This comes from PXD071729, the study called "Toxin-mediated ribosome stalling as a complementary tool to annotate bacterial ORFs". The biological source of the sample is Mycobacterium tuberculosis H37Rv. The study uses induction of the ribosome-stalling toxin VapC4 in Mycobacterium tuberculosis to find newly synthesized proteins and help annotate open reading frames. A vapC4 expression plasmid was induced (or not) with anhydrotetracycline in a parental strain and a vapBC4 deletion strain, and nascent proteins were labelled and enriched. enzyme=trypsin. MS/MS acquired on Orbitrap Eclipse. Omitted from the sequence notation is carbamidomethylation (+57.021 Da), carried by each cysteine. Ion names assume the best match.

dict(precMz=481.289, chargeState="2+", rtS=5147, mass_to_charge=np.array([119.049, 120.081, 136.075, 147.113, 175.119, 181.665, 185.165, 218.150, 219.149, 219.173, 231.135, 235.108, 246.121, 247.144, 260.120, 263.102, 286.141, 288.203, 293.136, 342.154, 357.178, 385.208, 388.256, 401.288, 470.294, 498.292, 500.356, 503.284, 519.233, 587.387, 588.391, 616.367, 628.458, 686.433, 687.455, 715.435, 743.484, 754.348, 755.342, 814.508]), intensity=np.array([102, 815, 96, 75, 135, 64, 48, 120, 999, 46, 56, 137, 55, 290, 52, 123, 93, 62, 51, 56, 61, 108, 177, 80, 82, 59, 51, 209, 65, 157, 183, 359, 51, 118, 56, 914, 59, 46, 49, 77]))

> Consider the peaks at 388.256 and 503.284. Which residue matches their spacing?
Between the peaks lies a gap of 115.028, matching aspartate (D), for which the residue mass is 115.027.

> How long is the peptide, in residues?
9 amino acid residues.

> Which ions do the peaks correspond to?
147.113 y1; 218.150 y2; 388.256 y4; 503.284 y5; 616.367 y6; 715.435 y7; 814.508 y8; 247.144 b2; 219.149 a2; 286.141 internal-LDG; 357.178 internal-DGLA; 385.208 internal-VLDG; 120.081 immonium F

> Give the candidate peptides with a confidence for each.
FVVLDGLAK (0.99)